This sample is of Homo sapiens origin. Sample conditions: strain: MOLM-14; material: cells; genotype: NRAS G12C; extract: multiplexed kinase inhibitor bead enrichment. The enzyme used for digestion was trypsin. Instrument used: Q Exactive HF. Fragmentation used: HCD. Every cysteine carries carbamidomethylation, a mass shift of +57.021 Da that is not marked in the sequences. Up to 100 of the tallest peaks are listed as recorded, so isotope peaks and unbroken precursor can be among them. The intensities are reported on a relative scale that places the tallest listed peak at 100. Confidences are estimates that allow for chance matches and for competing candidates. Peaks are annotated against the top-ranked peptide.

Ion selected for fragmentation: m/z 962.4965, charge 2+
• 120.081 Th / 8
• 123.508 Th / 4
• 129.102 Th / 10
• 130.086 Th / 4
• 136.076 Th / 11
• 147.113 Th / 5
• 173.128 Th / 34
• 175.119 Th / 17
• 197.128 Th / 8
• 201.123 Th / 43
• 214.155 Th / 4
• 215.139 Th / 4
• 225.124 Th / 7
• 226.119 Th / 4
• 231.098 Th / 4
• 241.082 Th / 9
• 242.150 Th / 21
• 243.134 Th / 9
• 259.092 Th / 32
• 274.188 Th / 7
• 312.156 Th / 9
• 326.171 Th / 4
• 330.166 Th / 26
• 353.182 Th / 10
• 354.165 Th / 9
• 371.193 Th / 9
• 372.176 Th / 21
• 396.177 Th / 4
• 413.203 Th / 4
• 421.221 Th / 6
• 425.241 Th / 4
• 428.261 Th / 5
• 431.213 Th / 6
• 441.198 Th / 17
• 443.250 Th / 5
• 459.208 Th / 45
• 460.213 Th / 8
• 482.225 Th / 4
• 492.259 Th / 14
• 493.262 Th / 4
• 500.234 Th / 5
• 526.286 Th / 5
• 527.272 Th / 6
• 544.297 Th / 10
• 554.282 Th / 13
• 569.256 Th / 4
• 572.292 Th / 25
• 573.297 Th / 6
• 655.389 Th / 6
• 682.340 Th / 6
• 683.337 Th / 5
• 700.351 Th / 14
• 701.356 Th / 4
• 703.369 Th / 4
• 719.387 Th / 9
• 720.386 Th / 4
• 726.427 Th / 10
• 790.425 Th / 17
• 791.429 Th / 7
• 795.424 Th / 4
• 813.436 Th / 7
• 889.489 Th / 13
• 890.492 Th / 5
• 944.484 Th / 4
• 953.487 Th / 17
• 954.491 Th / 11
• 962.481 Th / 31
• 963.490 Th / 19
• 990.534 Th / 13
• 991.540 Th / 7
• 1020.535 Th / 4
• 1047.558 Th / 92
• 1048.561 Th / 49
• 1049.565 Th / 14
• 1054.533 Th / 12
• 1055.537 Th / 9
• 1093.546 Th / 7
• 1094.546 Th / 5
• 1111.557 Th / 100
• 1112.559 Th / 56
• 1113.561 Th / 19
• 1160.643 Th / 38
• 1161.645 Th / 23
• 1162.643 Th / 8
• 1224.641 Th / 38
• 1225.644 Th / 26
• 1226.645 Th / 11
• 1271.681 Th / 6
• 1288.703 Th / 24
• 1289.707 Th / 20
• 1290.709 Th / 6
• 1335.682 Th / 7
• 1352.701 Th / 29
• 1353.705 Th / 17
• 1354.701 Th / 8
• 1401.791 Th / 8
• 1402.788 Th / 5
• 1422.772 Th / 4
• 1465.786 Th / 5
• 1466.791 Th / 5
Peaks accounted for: y1 +R 175.12; y2 +V 274.19; y3 +M(+15.99) 421.22; y4 +A 492.26; y6 +NI 719.39; y7 +A 790.43; y8 +Y 953.49; y9 +T 1054.53; y10 +G 1111.56; y11 +I 1224.64; y12 +Q 1352.70; y13 +L 1465.79; b2 +SL 201.12; b3 +E 330.17; b4 +E 459.21; b5 +L 572.29; b6 +Q 700.35; b7 +I 813.44; y4-CH4SO 428.26; y6-CH4SO 655.39; y7-CH4SO 726.43; y8-CH4SO 889.49; y9-CH4SO 990.53; y10-CH4SO 1047.56; y10-H2O 1093.55; y11-CH4SO 1160.64; y12-CH4SO 1288.70; y12-NH3 1335.68; y13-CH4SO 1401.79; b3-H2O 312.16; b4-H2O 441.20; b5-H2O 554.28; b6-H2O 682.34; b7-H2O 795.42; a2 173.13; a4 431.21; a5 544.30; int. LQ-CO 214.16; int. LE-CO 215.14; int. LE-H2O 225.12; int. EE-CO 231.10; int. EE-H2O 241.08; int. LQ 242.15; int. LE 243.13; int. EE 259.09; int. ELQ-H2O 353.18; int. LEE-H2O 354.17; int. ELQ 371.19; int. LEE 372.18; int. EELQ 500.23; imm. Y 136.08; b4 isotope 460.21; y4 isotope 493.26; b5 isotope 573.30; b6 isotope 701.36; y6 isotope 720.39; y7 isotope 791.43; y8-CH4SO isotope 890.49; y8 isotope 954.49; y9-CH4SO isotope 991.54; y10-CH4SO isotope 1048.56; y10-CH4SO 2nd isotope 1049.57; y9 isotope 1055.54; y10-H2O isotope 1094.55; y10 isotope 1112.56; y10 2nd isotope 1113.56; y11-CH4SO isotope 1161.65; y11-CH4SO 2nd isotope 1162.64; y11 isotope 1225.64; y11 2nd isotope 1226.65; y12-CH4SO isotope 1289.71; y12-CH4SO 2nd isotope 1290.71; y12 isotope 1353.71; y12 2nd isotope 1354.70; y13-CH4SO isotope 1402.79; y13 isotope 1466.79
Best match: SLEELQIGTYANIAM(+15.99)VR
Certainty: 0.99
Competing matches: n/a
Molecular formula: C83H138N22O28S; Precursor mass error: +0.7 ppm; Cleavages seen: 14 of 16; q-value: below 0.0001; Protein's organism: Homo sapiens; Measured neutral mass: 1922.978 Da